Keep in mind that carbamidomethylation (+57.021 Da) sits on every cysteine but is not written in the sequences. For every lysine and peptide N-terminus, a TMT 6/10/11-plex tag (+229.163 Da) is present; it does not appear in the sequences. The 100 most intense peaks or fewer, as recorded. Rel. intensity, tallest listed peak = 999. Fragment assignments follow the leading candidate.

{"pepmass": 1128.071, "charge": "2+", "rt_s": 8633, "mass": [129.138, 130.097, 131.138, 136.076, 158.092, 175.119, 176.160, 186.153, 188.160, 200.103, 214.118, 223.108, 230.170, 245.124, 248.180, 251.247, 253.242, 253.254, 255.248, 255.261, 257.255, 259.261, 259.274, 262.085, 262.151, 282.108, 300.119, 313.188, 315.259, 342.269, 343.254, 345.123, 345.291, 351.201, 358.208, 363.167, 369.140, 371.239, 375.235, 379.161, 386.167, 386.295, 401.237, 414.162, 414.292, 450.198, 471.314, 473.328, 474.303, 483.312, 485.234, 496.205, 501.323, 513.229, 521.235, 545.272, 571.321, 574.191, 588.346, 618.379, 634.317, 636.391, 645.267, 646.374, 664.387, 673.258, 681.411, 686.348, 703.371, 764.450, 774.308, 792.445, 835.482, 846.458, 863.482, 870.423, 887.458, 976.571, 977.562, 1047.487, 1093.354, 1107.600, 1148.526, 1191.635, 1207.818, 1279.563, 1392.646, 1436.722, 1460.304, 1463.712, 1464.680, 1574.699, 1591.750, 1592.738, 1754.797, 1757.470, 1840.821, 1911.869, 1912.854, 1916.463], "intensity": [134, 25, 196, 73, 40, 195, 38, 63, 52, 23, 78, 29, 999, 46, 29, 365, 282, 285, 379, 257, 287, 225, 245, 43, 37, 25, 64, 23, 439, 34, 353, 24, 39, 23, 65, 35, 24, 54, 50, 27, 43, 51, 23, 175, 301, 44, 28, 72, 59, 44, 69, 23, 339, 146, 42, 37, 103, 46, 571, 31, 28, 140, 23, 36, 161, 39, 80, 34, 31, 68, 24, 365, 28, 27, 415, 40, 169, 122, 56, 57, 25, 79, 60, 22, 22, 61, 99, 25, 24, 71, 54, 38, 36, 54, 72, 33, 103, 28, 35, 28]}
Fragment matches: {"175.12": "y1 +R", "262.15": "y2 +S", "375.24": "y3 +L", "474.30": "y4 +V", "588.35": "y5 +N", "703.37": "y6 +D", "887.46": "y8 +PS", "1047.49": "y9 +C", "1148.53": "y10 +T", "1591.75": "y14", "343.25": "b1 +I", "414.29": "b2 +A", "501.32": "b3 +S", "664.39": "b4 +Y", "792.45": "b5 +Q", "863.48": "b6 +A", "976.57": "b7 +L", "1107.60": "b8 +M", "158.09": "y1-NH3", "245.12": "y2-NH3", "358.21": "y3-NH3", "571.32": "y5-NH3", "686.35": "y6-NH3", "870.42": "y8-NH3", "483.31": "b3-H2O", "646.37": "b4-H2O", "846.46": "b6-NH3", "1191.64": "b9-NH3", "315.26": "a1", "386.30": "a2", "473.33": "a3", "636.39": "a4", "764.45": "a5", "835.48": "a6", "200.10": "int(QA)", "214.12": "int(NV)", "262.09": "int(TC)", "282.11": "int(PSD-H2O)", "300.12": "int(PSD)", "313.19": "int(QAL)", "345.12": "int(CPS)", "363.17": "int(YQA)", "379.16": "int(SYQ)", "414.16": "int(PSDN)", "450.20": "int(ASYQ)", "513.23": "int(PSDNV)", "136.08": "imm Y", "230.17": "tag ion", "129.14": "reporter", "131.14": "reporter"}
Interpretation: IASYQALMTCPSDNVLSR
Conf.: 99%
PTMs: only the fixed ones
Chemical formula: C93[13C]4H160N25[15N]O31S2
Monoisotopic mass: 2254.1289 Da
Intensity explained: 62%
Measured neutral mass: 2254.127 Da

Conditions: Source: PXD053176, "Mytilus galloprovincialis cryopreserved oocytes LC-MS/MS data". The sample originates from Mytilus galloprovincialis. The sample: material: oocytes; multiplexed conditions: seawater control, DMSO 1.5 M, ethylene glycol 1.5 M, each cryoprotectant with flash freezing or monitored slow freezing; fraction: 7. The protease here was trypsin. The measurements were made on LTQ Orbitrap Elite.